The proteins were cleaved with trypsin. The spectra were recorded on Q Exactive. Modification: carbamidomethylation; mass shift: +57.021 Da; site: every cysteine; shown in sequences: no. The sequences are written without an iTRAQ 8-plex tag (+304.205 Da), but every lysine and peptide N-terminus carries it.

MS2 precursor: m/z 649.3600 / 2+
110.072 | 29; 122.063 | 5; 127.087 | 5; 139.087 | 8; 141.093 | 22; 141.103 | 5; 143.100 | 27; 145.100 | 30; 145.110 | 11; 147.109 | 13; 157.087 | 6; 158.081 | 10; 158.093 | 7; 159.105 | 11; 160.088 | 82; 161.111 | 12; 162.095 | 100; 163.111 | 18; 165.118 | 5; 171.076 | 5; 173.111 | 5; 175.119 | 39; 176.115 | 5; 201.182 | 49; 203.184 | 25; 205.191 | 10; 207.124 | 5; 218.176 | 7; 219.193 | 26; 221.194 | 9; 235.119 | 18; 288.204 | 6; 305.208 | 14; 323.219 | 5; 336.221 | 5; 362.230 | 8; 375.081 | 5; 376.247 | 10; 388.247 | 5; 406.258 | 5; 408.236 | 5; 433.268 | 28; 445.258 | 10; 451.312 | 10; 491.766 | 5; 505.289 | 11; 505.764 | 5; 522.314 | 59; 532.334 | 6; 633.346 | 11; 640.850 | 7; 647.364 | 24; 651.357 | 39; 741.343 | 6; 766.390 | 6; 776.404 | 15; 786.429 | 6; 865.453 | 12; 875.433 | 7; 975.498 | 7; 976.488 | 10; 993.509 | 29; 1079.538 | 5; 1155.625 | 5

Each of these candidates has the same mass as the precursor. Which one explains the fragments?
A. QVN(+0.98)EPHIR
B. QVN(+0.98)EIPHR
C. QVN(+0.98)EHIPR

Answer: A (QVN(+0.98)EPHIR).

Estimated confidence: very high, 99%
Peak assignments: H immonium 110.072; y1-NH3 158.093; y1 175.119; y2 288.204; y3-NH3 408.236; b1 433.268; y4-NH3 505.289; b6 2+ 505.764; y4 522.314; b2 532.334; y5-H2O 633.346; parent-NH3 2+ 640.850; b3 647.364; y5 651.357; y6 766.390; b4 776.404; y7 865.453; b6-NH3 993.509